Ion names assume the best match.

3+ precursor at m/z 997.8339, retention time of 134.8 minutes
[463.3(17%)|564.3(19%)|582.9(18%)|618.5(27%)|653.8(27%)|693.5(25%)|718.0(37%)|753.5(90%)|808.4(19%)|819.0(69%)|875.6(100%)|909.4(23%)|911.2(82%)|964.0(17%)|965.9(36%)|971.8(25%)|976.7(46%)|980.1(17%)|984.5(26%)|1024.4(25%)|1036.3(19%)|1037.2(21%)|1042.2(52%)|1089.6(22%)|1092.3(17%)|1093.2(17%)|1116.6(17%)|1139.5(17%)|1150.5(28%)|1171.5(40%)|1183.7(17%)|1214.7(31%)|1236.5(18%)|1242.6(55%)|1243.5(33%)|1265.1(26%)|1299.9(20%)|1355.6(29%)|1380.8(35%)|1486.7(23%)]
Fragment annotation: y2 = 463.3 | y3 = 564.3 | y4 = 693.5 | y5 = 808.4 | y6 = 909.4 | y7 = 1024.4 | y8 = 1171.5 | y9 = 1242.6 | y10 = 1355.6 | y11 = 1486.7 | y19^2 = 1139.5 | b8^2 = 582.9 | b9^2 = 618.5 | b10^2 = 653.8 | b11^2 = 718.0 | b12^2 = 753.5 | b13^2 = 819.0 | b14^2 = 875.6 | b15^2 = 911.2 | b16^2 = 984.5 | b17^2 = 1042.2 | b19^2 = 1150.5 | b20^2 = 1214.7 | b21^2 = 1265.1 | y9+i = 1243.5
Candidates: {"[TMT6plex]-DQLEAHIQAAQAMLAM[Oxidation]DTDETSK[TMT6plex]": "99%"}
Chemical formula: C119[13C]8H209N31[15N]2O45S2
Precursor mass error: +2.3 ppm
Taxon: Homo sapiens

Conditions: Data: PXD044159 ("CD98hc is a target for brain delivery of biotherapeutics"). Sample source (organism): Homo sapiens. Cleavage enzyme: trypsin. Peptides were fragmented with CID and the spectra were recorded on Orbitrap Fusion. Fragment tolerance: 0.5 m/z.